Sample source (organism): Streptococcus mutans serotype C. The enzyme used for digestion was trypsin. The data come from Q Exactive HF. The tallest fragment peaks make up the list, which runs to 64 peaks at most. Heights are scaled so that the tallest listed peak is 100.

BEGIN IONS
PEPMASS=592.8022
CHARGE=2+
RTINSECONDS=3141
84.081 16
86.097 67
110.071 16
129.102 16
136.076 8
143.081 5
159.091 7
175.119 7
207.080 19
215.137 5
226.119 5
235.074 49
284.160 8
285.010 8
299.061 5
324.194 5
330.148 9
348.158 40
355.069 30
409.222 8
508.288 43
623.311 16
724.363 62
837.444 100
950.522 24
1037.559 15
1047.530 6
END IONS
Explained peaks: immonium L/I = 86.097 | immonium Y = 136.076 | y(1) = 175.119 | a(2) = 207.080 | internal IT = 215.137 | b(2) = 235.074 | b(3)-CH4SO = 284.160 | b(3)-H2O = 330.148 | b(3) = 348.158 | y(3) = 409.222 | y(4) = 508.288 | y(5) = 623.311 | y(6) = 724.363 | y(7) = 837.444 | y(8) = 950.522 | y(9) = 1037.559
Top candidate: M[Oxidation]SIITDVYAR (99%)
Mods: oxidation on M1
Formula: C51H85N13O17S
Theoretical neutral mass: 1183.5907 Da
Error: -0.7 ppm
Bonds covered: 8 of 9
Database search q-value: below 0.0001
Source protein: Enolase (eno, Q8DTS9)